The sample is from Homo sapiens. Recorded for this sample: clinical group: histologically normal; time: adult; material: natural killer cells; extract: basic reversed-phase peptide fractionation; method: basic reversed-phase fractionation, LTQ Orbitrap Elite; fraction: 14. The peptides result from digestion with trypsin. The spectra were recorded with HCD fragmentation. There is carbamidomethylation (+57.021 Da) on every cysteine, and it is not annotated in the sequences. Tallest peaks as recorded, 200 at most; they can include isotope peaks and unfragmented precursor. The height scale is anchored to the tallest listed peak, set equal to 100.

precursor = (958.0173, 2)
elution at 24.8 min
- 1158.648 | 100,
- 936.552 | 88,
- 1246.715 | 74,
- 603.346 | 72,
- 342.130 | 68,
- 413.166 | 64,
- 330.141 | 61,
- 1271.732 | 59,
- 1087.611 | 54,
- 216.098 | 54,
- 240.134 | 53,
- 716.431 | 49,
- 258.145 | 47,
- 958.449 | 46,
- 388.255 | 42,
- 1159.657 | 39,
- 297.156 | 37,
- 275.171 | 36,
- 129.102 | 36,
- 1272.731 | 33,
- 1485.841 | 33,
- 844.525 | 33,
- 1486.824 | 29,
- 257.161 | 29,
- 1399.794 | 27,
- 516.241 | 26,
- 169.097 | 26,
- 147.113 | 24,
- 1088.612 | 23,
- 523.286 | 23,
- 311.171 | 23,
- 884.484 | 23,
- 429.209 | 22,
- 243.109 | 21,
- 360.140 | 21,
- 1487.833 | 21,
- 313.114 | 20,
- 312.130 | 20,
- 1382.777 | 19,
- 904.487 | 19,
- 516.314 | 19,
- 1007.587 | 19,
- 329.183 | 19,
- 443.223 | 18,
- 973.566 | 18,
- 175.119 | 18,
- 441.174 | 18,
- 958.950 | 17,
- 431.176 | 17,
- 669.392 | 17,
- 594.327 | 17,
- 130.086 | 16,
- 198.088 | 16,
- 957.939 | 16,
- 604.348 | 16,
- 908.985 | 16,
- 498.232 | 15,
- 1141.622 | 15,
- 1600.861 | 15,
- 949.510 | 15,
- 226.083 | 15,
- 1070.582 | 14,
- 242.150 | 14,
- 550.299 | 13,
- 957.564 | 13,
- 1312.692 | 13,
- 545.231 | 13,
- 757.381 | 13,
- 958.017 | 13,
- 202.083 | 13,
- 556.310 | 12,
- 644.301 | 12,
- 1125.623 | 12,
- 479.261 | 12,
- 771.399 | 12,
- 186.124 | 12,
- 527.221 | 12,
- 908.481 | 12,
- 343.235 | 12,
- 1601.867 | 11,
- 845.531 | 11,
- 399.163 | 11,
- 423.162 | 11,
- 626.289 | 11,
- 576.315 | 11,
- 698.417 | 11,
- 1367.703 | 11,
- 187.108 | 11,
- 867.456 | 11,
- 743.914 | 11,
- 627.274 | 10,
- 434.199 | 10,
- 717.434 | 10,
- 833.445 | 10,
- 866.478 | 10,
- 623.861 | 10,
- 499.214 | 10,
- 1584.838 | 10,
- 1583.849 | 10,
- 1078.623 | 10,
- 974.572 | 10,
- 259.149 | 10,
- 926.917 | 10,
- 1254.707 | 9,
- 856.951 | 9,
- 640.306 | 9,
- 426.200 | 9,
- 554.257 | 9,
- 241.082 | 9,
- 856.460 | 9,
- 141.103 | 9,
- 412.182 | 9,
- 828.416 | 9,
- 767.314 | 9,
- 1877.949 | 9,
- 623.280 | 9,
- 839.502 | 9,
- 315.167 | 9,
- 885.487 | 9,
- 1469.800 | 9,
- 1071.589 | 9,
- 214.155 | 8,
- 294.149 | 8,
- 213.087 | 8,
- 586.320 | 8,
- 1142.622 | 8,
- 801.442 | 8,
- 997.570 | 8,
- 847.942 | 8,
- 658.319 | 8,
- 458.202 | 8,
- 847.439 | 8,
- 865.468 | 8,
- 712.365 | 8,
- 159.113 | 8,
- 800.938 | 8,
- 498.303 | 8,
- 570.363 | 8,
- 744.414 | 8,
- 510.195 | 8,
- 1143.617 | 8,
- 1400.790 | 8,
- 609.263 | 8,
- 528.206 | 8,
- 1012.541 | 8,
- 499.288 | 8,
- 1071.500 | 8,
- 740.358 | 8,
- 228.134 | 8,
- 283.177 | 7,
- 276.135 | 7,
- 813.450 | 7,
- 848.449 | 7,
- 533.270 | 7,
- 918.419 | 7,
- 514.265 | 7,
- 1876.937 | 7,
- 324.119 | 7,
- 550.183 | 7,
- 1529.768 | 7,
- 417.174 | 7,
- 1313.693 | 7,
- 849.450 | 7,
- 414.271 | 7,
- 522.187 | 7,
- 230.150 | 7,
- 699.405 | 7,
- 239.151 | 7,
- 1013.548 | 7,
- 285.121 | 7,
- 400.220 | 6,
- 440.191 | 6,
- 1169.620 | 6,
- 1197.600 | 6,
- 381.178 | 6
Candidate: VSQNSQLANEKLSQLQK
How sure: confident, 99%
Formula: C80H139N25O29
Intensity explained: 56%
Backbone bonds with an ion: 16 of 16
Peak identities:
ion	m/z
y1-H2O	129.102
y1-NH3	130.086
y1	147.113
a2	159.113
b2-H2O	169.097
b2	187.108
SQ-H2O internal	198.088
NS internal	202.083
QL-CO internal	214.155
SQ internal	216.098
QL internal	242.150
QN internal	243.109
y2-H2O	257.161
y2-NH3	258.145
y2-NH3 iso1	259.149
y2	275.171
b3-H2O	297.156
SQL-H2O internal	311.171
SQN-H2O internal	312.130
b3	315.167
SQL internal	329.183
SQN internal	330.141
y3	388.255
SQLA internal	400.220
b4-NH3	412.182
SQNS internal	417.174
b4	429.209
NSQL internal	443.223
QNSQ internal	458.202
b5-H2O	498.232
y4-H2O	498.303
b5-NH3	499.214
y4-NH3	499.288
b5	516.241
y4	516.314
y5-NH3	586.320
y5	603.346
y5 iso1	604.348
b6-H2O	626.289
b6-NH3	627.274
b6	644.301
y6-H2O	698.417
y6-NH3	699.405
y6	716.431
y6 iso1	717.434
b7-NH3	740.358
y13++	743.914
y13++ iso1	744.414
b7	757.381
y14++	800.938
y14++ iso1	801.442
b8	828.416
y7	844.525
y7 iso1	845.531
y15-NH3++	856.460
y16++	908.481
y16++ iso1	908.985
precursor-NH3++	949.510
precursor++	958.017
y8	973.566
y8 iso1	974.572
y9-NH3	1070.582
b10	1071.500
y9-NH3 iso1	1071.589
y9	1087.611
y9 iso1	1088.612
y10-NH3	1141.622
y10-NH3 iso1	1142.622
y10-NH3 iso2	1143.617
y10	1158.648
y10 iso1	1159.657
y11-NH3	1254.707
y11	1271.732
y11 iso1	1272.731
b12	1312.692
b12 iso1	1313.693
y12	1399.794
y12 iso1	1400.790
y13-NH3	1469.800
y13	1486.824
y13 iso1	1487.833
y14-NH3	1583.849
y14	1600.861
y14 iso1	1601.867